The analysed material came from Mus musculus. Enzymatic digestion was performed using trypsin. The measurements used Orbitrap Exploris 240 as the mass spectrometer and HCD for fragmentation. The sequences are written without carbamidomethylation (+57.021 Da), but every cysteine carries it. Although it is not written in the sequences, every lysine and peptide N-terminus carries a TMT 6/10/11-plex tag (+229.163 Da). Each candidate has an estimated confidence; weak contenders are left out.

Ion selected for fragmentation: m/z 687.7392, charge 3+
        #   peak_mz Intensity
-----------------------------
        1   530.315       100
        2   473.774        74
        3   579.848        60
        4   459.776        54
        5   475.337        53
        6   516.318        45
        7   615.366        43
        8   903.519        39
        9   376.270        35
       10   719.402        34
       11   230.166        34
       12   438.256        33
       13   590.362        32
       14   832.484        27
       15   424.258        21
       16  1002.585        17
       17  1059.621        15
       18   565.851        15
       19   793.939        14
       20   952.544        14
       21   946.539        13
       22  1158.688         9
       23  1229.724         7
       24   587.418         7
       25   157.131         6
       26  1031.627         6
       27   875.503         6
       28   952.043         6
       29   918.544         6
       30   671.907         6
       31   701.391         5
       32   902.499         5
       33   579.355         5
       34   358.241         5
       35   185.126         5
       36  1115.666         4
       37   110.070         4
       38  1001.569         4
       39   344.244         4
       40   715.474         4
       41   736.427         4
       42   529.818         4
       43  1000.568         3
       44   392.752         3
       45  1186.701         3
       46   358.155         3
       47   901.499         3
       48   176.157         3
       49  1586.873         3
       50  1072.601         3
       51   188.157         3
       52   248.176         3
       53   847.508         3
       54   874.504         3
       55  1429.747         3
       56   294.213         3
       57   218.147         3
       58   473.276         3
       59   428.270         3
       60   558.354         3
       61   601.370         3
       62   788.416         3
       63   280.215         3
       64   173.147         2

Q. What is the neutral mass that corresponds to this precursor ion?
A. 2060.196 Da [(m/z − 1.00728) × 3].

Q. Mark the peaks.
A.
376.27	y_1 +K
475.34	y_2 +V
590.36	y_3 +D
719.40	y_4 +E
832.48	y_5 +L
903.52	y_6 +A
1002.59	y_7 +V
1115.67	y_8 +L
1186.70	y_9 +A
587.42	b_1 +K
294.21	b_1++
715.47	b_2 +Q
358.24	b_2++
875.50	b_3 +C
438.26	b_3++
946.54	b_4 +A
473.77	b_4++
1059.62	b_5 +L
530.32	b_5++
1158.69	b_6 +V
579.85	b_6++
1229.72	b_7 +A
615.37	b_7++
671.91	b_8++ +L
736.43	b_9++ +E
1586.87	b_10 +D
793.94	b_10++
701.39	y_4-H2O
847.51	a_3
918.54	a_4
1031.63	a_5
157.13	int(AL-CO)
185.13	int(AL)
358.16	int(LED)
230.17	cleaved tag

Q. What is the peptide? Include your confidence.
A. KQCALVALEDVK
P(correct): 0.99

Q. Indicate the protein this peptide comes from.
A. 6-phosphofructo-2-kinase/fructose-2,6-bisphosphatase 2 (Pfkfb2, P70265), residues 106 to 117; the same sequence is also encoded elsewhere (other genes: 1).

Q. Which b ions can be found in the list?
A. b1, b2, b3, b4, b5, b6, b7, b8, b9 and b10.

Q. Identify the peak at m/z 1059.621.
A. Ion b_5 is the peak at m/z 1059.621: the first 5 residues (KQCAL), charge 1+.